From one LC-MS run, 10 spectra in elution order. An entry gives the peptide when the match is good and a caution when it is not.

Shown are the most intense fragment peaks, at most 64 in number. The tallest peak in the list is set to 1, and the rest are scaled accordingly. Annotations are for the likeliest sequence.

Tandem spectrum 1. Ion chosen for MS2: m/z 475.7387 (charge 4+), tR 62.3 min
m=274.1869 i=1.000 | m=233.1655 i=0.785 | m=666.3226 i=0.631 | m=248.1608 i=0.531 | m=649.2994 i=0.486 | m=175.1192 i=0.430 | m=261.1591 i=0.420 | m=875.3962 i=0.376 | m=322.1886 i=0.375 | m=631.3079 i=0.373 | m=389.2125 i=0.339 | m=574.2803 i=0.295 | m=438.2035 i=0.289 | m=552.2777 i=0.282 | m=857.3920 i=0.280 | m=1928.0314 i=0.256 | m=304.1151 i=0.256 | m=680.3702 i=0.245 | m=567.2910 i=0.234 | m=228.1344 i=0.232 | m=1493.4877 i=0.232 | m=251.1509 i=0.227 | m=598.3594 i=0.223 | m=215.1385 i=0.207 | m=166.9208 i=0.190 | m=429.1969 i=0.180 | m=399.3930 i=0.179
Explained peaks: 175.1192 (y(1)), 233.1655 (a(2)), 261.1591 (b(2)), 274.1869 (y(2)), 304.1151 (internal SES), 389.2125 (y(3)), 552.2777 (y(4)), 649.2994 (y(5)-NH3), 666.3226 (y(5))
Match: IFPHHSISESVNYDVR (fairly high, 90%)
Mods: none
Precursor mass error: -1.0 ppm
Bonds covered: 6 of 15
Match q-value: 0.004
Taxon: Mus musculus
Precursor neutral mass: 1898.926 Da
Another precursor seems to contribute: STHGLAILGPENSK (3+, m/z 475.26): 567.2910 (b(6)), 574.2803 (y(5)), 631.3079 (y(6)), 680.3702 (b(7))

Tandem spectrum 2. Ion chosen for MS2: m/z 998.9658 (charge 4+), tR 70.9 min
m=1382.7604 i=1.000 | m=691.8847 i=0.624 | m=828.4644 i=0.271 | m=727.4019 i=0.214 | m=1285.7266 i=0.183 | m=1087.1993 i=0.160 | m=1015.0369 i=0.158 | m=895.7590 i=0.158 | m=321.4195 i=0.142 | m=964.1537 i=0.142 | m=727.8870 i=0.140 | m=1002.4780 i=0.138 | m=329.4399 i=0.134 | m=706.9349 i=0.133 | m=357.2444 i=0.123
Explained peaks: 691.8847 (y(12)^2), 727.4019 (y(13)^2), 1015.0369 (y(20)^2), 1382.7604 (y(12))
Match: SEM(+15.99)ENQEQIEESKEQESSSGGSLAPTVQEPKDVLEK (low, 60%); other (low, 40%)
Precursor neutral mass: 3991.834 Da

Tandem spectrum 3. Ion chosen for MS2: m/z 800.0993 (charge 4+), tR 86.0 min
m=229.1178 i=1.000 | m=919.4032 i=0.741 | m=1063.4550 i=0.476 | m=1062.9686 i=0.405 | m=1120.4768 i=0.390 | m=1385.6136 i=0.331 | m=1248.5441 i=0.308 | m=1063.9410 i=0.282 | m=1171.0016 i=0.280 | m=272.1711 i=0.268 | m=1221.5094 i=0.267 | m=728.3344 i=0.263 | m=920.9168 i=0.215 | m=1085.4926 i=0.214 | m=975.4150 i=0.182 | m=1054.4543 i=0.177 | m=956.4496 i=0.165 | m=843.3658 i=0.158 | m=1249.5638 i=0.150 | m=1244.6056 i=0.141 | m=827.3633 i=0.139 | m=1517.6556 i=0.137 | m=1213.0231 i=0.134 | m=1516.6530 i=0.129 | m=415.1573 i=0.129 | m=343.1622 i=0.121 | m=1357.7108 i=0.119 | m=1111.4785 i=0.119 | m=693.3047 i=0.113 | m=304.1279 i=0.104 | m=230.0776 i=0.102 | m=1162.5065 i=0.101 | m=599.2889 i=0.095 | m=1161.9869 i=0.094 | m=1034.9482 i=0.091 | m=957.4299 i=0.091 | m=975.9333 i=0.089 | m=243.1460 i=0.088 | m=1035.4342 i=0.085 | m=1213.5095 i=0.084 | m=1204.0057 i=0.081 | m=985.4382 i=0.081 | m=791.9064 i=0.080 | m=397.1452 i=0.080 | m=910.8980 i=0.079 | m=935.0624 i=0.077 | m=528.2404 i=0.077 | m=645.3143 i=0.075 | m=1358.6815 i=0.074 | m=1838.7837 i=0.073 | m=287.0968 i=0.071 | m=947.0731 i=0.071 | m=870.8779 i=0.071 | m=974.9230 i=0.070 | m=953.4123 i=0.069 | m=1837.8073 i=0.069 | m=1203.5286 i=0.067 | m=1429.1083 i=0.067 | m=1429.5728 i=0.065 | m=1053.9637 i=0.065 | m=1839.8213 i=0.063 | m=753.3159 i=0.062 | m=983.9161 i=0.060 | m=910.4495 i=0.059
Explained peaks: 229.1178 (b(2)), 230.0776 (internal GGD), 287.0968 (internal GGDG), 343.1622 (internal IGGD), 599.2889 (y(4)), 693.3047 (y(10)^2), 728.3344 (y(5)), 753.3159 (internal PSHMHY), 827.3633 (y(12)^2), 843.3658 (y(6)), 870.8779 (y(13)^2), 910.8980 (y(14)-NH3^2), 919.4032 (y(14)^2), 956.4496 (y(7)), 974.9230 (y(15)-H2O^2), 975.4150 (b(19)^2), 983.9161 (y(15)^2), 1053.9637 (y(17)-H2O^2), 1054.4543 (y(17)-NH3^2), 1062.9686 (y(17)^2), 1085.4926 (y(8)), 1111.4785 (y(18)-H2O^2), 1120.4768 (y(18)^2), 1161.9869 (y(19)-H2O^2), 1171.0016 (y(19)^2), 1213.0231 (y(20)-NH3^2), 1213.5095 (b(13)-H2O), 1221.5094 (y(20)^2), 1248.5441 (y(9)), 1385.6136 (y(10)), 1429.5728 (b(26)-H2O^2), 1516.6530 (y(11)), 1517.6556 (y(11) isotope), 1837.8073 (y(14))
Match: VEIGGDGQTTDGTEPSHMHYELDENYFR (high, 99%)
Mods: none
Precursor mass error: +0.0 ppm
Bonds covered: 17 of 27
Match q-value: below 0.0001
Taxon: Mus musculus
Precursor neutral mass: 3196.368 Da

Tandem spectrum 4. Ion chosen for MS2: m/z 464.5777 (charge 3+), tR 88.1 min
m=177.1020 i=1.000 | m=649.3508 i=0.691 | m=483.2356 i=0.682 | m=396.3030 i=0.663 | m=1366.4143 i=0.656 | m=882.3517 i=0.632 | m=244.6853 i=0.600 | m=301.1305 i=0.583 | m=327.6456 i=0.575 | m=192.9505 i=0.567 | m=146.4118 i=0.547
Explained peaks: 301.1305 (b(2)), 483.2356 (b(4)-H2O), 649.3508 (y(5))
Match: YHLSLEPYLEK (low, 60%); other (low, 40%)
Precursor neutral mass: 1390.711 Da

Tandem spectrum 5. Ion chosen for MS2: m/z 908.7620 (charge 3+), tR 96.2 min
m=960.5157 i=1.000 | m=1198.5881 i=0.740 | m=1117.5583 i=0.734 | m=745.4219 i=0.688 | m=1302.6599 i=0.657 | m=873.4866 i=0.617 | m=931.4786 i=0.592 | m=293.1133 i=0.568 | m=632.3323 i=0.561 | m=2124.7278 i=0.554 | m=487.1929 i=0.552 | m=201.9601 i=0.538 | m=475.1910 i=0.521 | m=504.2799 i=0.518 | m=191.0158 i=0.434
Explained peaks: 293.1133 (internal EY), 475.1910 (b(4)-NH3), 504.2799 (y(4)), 632.3323 (y(5)), 745.4219 (y(6)), 873.4866 (y(7)), 960.5157 (y(8)), 1198.5881 (y(20)^2), 1302.6599 (y(11))
Match: QAEYEELMGQKDDLNSQLQESLR (fairly high, 90%)
Mods: none
Precursor mass error: -2.4 ppm
Bonds covered: 7 of 22
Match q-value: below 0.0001
Taxon: Mus musculus
Precursor neutral mass: 2723.264 Da

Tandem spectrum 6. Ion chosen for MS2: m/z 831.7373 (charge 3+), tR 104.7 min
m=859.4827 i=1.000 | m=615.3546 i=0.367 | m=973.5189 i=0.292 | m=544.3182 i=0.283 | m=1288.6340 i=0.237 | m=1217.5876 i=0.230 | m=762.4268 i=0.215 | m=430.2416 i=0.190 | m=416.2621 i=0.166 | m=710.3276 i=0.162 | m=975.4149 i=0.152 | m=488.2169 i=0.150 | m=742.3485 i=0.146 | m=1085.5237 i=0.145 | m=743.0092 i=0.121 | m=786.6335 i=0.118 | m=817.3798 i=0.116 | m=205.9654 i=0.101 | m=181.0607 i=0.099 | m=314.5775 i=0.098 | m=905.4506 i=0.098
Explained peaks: 416.2621 (y(4)), 430.2416 (y(8)^2), 544.3182 (y(5)), 615.3546 (y(6)), 762.4268 (y(7)), 859.4827 (y(8)), 973.5189 (y(9)), 975.4149 (b(11)-H2O), 1085.5237 (y(10)-NH3), 1217.5876 (y(11)), 1288.6340 (y(12))
Match: VSNGAGSM(+15.99)SVSLVADENPFAQGALR (fairly high, 90%)
Mods: oxidation on M8
Precursor mass error: -2.6 ppm
Bonds covered: 8 of 24
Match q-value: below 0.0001
Taxon: Mus musculus
Precursor neutral mass: 2492.190 Da

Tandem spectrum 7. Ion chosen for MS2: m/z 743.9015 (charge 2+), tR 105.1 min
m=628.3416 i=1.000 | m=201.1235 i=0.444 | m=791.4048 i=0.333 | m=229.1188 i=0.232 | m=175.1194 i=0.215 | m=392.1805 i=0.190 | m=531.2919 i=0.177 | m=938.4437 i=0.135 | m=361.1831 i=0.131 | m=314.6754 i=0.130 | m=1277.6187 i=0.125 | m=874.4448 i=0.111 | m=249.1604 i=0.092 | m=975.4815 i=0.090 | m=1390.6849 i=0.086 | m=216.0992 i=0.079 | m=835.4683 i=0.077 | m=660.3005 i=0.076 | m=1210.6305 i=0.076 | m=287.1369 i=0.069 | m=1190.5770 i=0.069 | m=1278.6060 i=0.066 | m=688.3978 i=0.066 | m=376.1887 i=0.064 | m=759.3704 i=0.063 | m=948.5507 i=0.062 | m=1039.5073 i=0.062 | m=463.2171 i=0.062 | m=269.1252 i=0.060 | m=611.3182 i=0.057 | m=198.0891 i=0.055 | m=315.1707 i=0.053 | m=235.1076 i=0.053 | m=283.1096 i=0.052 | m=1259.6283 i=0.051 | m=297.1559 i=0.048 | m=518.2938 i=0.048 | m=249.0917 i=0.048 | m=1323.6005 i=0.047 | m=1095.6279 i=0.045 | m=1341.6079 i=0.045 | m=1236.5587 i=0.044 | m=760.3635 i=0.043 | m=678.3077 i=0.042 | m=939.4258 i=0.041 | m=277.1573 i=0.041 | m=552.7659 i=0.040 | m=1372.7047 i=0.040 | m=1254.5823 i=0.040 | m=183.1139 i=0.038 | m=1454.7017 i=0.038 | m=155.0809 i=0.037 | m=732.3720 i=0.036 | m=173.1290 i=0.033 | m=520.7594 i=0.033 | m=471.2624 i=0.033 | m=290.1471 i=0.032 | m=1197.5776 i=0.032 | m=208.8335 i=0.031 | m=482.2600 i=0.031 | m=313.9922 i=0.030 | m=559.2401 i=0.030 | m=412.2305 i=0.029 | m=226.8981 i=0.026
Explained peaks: 249.1604 (a(2)), 277.1573 (b(2)), 392.1805 (b(3)), 518.2938 (y(4)), 688.3978 (y(6)), 835.4683 (y(7)), 948.5507 (y(8)), 1095.6279 (y(9)), 1210.6305 (y(10))
Match: YLDFIFAVKNEK (fairly high, 90%)
Mods: none
Precursor mass error: +1.1 ppm
Bonds covered: 6 of 11
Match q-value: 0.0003
Taxon: Mus musculus
Precursor neutral mass: 1485.788 Da
Another precursor seems to contribute: DLYANTVLSGGTTM(+15.99)YPGIADR (3+, m/z 744.36): 175.1194 (y(1)), 229.1188 (b(2)), 290.1471 (y(2)), 361.1831 (y(3)), 463.2171 (b(4)), 531.2919 (y(5)), 628.3416 (y(6)), 678.3077 (b(6)), 791.4048 (y(7)), 938.4437 (y(8)), 1254.5823 (y(12)), 1341.6079 (y(13)), 1454.7017 (y(14))

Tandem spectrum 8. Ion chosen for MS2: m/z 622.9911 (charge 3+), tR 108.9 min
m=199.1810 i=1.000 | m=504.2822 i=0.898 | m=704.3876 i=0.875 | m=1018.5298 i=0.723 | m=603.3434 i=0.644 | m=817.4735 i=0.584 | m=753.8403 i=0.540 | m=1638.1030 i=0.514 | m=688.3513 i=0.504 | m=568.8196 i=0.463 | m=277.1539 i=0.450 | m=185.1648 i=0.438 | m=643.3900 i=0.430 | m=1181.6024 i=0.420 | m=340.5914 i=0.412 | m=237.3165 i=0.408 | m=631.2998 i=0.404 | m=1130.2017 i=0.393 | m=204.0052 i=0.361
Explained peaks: 277.1539 (b(2)), 603.3434 (y(5)), 704.3876 (y(6)), 817.4735 (y(7))
Match: IYITDGQMQLTVLTDR (fairly high, 90%)
Mods: none
Precursor mass error: -2.3 ppm
Bonds covered: 4 of 15
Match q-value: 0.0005
Taxon: Mus musculus
Precursor neutral mass: 1865.951 Da

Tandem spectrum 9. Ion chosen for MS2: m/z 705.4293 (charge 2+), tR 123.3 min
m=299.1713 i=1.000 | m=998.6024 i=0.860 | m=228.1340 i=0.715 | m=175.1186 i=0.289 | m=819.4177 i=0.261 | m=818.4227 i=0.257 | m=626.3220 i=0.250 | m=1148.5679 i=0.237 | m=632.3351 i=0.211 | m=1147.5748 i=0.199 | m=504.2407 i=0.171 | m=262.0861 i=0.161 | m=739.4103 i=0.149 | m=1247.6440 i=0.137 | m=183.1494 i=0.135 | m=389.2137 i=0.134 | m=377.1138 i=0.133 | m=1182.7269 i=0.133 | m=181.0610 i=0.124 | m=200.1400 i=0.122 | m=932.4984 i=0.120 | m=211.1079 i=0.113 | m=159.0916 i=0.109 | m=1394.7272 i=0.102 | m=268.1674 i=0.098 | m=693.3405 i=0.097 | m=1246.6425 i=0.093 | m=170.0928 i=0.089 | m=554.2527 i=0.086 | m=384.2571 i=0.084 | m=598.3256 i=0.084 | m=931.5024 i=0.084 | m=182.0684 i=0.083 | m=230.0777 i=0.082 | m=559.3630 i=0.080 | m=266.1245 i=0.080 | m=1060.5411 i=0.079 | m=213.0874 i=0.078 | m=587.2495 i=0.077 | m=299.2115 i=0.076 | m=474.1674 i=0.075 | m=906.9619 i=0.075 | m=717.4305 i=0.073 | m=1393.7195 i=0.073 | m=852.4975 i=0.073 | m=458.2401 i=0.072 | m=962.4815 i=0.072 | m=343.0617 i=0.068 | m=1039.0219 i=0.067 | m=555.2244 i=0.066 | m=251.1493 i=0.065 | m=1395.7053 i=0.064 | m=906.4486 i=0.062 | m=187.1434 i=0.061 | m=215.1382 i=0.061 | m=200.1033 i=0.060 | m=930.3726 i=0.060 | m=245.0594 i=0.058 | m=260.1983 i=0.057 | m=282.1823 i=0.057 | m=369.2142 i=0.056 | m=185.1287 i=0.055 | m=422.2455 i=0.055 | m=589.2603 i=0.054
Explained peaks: 159.0916 (W immonium), 200.1400 (a(2)), 211.1079 (b(2)-NH3), 228.1340 (b(2)), 260.1983 (y(2)), 282.1823 (internal AIP), 299.1713 (b(3)), 369.2142 (internal PAIS), 458.2401 (internal ISAW), 559.3630 (y(4)), 717.4305 (y(6)), 998.6024 (y(9)), 1182.7269 (y(11))
Match: VQAIPAISAWILK (high, 99%)
Mods: none
Precursor mass error: -0.1 ppm
Bonds covered: 6 of 12
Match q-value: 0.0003
Taxon: Mus musculus
Precursor neutral mass: 1408.844 Da
Another precursor seems to contribute: NM(+15.99)DPLNDNIATLLHQSSDKFVSELWKDVDR (5+, m/z 704.15): 175.1186 (y(1)), 262.0861 (b(2)), 377.1138 (b(3)), 389.2137 (y(3)), 474.1674 (b(4)), 504.2407 (y(4)), 587.2495 (b(5)), 632.3351 (y(5)), 818.4227 (y(6)), 931.5024 (y(7)), 1060.5411 (y(8)), 1147.5748 (y(9)), 1246.6425 (y(10)), 1393.7195 (y(11))

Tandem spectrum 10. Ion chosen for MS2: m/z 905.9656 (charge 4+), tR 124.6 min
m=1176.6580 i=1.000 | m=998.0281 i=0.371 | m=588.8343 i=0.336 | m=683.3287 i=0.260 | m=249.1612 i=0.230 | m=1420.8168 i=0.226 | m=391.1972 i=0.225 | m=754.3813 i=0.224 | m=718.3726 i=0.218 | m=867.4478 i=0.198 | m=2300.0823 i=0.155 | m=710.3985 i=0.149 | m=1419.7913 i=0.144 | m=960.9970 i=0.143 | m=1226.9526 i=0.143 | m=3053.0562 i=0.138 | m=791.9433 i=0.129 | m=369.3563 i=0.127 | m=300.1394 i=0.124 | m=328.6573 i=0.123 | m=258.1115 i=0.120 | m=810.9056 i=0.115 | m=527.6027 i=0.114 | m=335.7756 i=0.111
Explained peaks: 249.1612 (a(2)), 300.1394 (internal PMA), 391.1972 (b(3)), 588.8343 (y(10)^2), 683.3287 (y(5)), 710.3985 (y(13)^2), 718.3726 (b(6)), 754.3813 (y(6)), 791.9433 (y(14)^2), 867.4478 (y(7)), 998.0281 (y(18)^2), 1176.6580 (y(10)), 1419.7913 (y(13))
Match: LYNLDVFQYELNNPMALYGSVPVLLAHSFHR (fairly high, 90%)
Mods: none
Precursor mass error: +1.3 ppm
Bonds covered: 9 of 30
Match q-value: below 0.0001
Taxon: Mus musculus
Precursor neutral mass: 3619.833 Da

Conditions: Taxonomy: Mus musculus. Proteolysis was carried out with trypsin. Which instrument and fragmentation? Orbitrap Exploris 480 and HCD.